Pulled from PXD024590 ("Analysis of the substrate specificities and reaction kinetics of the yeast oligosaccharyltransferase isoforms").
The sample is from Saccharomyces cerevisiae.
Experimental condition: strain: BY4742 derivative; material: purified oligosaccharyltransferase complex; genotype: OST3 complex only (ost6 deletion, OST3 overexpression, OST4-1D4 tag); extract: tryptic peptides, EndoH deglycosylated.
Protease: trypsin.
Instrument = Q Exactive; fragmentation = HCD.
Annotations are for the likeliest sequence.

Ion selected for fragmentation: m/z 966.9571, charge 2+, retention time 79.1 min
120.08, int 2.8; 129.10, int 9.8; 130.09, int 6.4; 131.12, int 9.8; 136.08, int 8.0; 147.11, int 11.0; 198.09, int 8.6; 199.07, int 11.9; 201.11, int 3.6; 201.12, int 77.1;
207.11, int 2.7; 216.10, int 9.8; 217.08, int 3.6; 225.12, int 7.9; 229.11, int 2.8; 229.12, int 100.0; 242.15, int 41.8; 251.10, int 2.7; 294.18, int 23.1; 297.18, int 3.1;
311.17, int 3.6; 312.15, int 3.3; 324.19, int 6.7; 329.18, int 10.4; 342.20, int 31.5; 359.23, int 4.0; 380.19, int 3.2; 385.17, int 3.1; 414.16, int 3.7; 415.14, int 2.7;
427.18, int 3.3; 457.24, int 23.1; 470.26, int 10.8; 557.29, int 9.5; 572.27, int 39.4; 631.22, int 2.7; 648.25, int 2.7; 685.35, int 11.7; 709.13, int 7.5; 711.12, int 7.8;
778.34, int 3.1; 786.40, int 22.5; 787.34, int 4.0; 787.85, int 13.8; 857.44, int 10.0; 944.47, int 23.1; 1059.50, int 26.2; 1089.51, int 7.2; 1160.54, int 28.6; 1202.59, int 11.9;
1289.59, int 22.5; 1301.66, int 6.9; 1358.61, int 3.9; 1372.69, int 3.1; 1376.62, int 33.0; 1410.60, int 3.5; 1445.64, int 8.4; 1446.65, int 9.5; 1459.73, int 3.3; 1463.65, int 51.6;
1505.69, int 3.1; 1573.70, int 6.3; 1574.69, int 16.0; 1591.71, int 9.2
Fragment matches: 120.08 -> F immonium | 129.10 -> y1-H2O+ | 130.09 -> y1-NH3+ | 136.08 -> Y immonium | 147.11 -> y1+ | 198.09 -> internal QS-H2O | 199.07 -> internal SE-H2O | 201.12 -> a2+ | 216.10 -> internal QS | 217.08 -> internal SE | 229.12 -> b2+ | 242.15 -> internal IQ | 294.18 -> y2+ | 311.17 -> internal IQS-H2O | 324.19 -> b3-H2O+ | 329.18 -> internal IQS | 342.20 -> b3+ | 457.24 -> y3+ | 470.26 -> b4+ | 557.29 -> b5+ | 572.27 -> y4+ | 685.35 -> y5+ | 786.40 -> y6+ | 857.44 -> y7+ | 944.47 -> y8+ | 1059.50 -> y9+ | 1160.54 -> y10+ | 1289.59 -> y11+ | 1358.61 -> y12-H2O+ | 1376.62 -> y12+ | 1445.64 -> y13-H2O+ | 1446.65 -> y13-H2O+ isotope | 1463.65 -> y13+ | 1573.70 -> y14-H2O+ | 1574.69 -> y14-NH3+ | 1591.71 -> y14+
Top candidate: DIIQSSETDSATIDYFK
Certainty: 0.99
Mods: none | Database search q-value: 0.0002 | Organism: Saccharomyces cerevisiae | Observed mass: 1931.900 Da | Residues the ladder does not order: D1-I2